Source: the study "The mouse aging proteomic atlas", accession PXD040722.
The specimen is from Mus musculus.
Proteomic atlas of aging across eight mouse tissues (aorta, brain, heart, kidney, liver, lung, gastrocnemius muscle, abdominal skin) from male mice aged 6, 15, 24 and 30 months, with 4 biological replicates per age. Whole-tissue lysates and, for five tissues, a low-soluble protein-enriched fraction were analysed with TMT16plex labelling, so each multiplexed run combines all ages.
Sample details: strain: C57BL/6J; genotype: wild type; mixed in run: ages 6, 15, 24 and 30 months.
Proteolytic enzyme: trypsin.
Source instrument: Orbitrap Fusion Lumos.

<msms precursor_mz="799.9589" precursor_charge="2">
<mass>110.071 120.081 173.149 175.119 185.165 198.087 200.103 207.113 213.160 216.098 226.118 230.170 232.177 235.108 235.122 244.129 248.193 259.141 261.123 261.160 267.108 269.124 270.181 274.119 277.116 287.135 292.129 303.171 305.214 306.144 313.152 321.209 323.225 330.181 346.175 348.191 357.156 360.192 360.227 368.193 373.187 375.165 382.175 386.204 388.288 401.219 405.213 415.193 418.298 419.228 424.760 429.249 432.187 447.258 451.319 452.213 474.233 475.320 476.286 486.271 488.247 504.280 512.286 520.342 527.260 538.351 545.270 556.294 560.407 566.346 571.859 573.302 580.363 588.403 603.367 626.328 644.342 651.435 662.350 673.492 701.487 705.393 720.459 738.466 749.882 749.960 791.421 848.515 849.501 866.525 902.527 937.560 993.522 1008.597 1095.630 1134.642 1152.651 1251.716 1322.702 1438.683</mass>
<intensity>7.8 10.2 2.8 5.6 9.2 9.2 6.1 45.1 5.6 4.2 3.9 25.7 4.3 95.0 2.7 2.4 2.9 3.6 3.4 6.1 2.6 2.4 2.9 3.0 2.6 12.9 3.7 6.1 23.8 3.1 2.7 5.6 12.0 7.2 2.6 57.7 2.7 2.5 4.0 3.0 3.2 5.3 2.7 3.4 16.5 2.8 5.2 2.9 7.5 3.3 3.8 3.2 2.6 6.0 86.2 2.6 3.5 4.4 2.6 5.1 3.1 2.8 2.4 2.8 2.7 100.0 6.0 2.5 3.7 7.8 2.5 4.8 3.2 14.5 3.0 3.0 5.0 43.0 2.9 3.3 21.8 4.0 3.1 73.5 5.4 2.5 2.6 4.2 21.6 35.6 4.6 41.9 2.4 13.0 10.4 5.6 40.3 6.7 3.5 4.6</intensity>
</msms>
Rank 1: SFLVGSAAQSLSK(tmtpro) (confidence 99%)
PTMs: a TMTpro tag on K13
Calculated monoisotopic mass: 1597.9000 Da
Mass error: +2.0 ppm
Share of listed intensity explained: 74%
Backbone bonds with an ion: 11 of 12
Observed mass: 1597.903 Da
Order not shown by the fragments: S1-F2
Assigned peaks:
120.081  imm F
185.165  internal LV-CO
198.087  internal QS-H2O
200.103  internal AQ
207.113  a2
213.160  internal LV
216.098  internal QS
226.118  internal VGS-H2O
235.108  b2
244.129  internal VGS
261.160  internal FL
269.124  internal AQS-H2O
270.181  internal LVG
287.135  internal AQS
305.214  whole tag
330.181  b3-H2O
348.191  b3
360.227  internal FLV
429.249  b4-H2O
447.258  b4
451.319  y1
476.286  a5
486.271  b5-H2O
504.280  b5
520.342  y2-H2O
538.351  y2
573.302  b6-H2O
644.342  b7-H2O
651.435  y3
662.350  b7
720.459  y4-H2O
738.466  y4
848.515  y5-H2O
849.501  y5-NH3
866.525  y5
937.560  y6
1008.597  y7
1095.630  y8
1134.642  y9-H2O
1152.651  y9
1251.716  y10